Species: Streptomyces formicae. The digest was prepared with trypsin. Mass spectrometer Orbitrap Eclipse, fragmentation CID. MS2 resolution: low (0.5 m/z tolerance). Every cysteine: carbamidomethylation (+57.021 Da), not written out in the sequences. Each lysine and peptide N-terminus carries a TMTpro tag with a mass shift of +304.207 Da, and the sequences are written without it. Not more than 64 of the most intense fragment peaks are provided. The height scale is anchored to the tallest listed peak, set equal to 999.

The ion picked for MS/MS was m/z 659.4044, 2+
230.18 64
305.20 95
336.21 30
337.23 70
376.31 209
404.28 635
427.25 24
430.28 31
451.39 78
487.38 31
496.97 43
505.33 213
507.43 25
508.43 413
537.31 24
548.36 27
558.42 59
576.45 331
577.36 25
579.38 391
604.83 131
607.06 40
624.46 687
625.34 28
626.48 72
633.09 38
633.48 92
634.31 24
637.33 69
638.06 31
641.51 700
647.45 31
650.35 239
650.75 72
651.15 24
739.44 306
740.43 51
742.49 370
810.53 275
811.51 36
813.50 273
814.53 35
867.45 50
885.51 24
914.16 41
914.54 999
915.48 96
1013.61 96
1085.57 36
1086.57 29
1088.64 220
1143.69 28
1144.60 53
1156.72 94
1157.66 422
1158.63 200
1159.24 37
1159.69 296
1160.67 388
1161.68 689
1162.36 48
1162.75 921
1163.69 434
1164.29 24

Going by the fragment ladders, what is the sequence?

A precursor at m/z 659.4044 with charge 2+ means a neutral mass of 1316.794 Da.

y ions in order from the C-terminus, measured from water plus a proton (19.018):
y1 451.39: +432.37 = K(+304.21)
y2 508.43: +57.04 = G
y3 579.38: +70.95 = A
y4 742.49: +163.11 = Y
y5 813.50: +71.01 = A
y6 914.54: +101.04 = T
Step from the final y ion to the whole peptide (MH+): 403.26 = V with the terminal +304.21

The b ions, taken from the N-terminus, build up from a proton (1.007):
b1 404.28: +403.27 = V with the terminal +304.21
b2 505.33: +101.05 = T
b3 576.45: +71.12 = A
b4 739.44: +162.99 = Y
b5 810.53: +71.09 = A
b6 867.45: +56.92 = G
(MH+ - H2O) less the final b ion: 432.34 = K(+304.21)

matched_peptide = VTAYAGK; calculated_mass = 1316.795 Da.

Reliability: confident, 99%
Labelled peaks:
y6: 914.54
b1: 404.28
y2: 508.43
y3: 579.38
y4: 742.49
b3: 576.45
b4: 739.44
b5: 810.53
y5: 813.50
precursor-H2O^2: 650.35
b2: 505.33
a1: 376.31
y6 13C: 915.48
y1: 451.39
b3-H2O: 558.42
b4 13C: 740.43
b6: 867.45
b5 13C: 811.51
y5 13C: 814.53
b2-H2O: 487.38
a3: 548.36
b3 13C: 577.36